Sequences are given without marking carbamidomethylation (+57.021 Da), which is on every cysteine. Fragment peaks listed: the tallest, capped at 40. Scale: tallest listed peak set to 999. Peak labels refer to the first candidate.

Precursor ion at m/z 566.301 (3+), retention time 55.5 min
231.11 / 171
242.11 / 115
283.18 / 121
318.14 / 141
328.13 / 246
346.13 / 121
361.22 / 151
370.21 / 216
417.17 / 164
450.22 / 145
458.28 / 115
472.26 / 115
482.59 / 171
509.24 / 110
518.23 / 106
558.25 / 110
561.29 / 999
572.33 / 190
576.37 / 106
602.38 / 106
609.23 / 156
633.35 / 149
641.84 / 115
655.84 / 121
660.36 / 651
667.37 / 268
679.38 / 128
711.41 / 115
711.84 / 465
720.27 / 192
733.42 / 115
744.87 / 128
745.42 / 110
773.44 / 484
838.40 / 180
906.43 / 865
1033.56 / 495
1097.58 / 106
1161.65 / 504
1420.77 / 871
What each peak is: 417.17 = b4-H2O; 518.23 = b5-H2O; 561.29 = y5; 572.33 = y10-H2O 2+; 660.36 = y6; 667.37 = y12 2+; 773.44 = y7; 906.43 = b8-H2O; 1033.56 = y9; 1161.65 = y10; 1420.77 = y13
Shortlist: {"EFSATKPYIVIDGEK": "99%"}
Modifications: none
Chemical formula: C78H121N17O25
Monoisotopic mass: 1695.8720 Da
Backbone bonds with an ion: 7 of 14
Measured neutral mass: 1695.881 Da

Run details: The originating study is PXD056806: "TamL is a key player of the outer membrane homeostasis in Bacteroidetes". The biological source of the sample is Flavobacterium johnsoniae. Experimental condition: medium: CYE medium. Digestion enzyme: trypsin. The spectra were recorded on timsTOF Pro.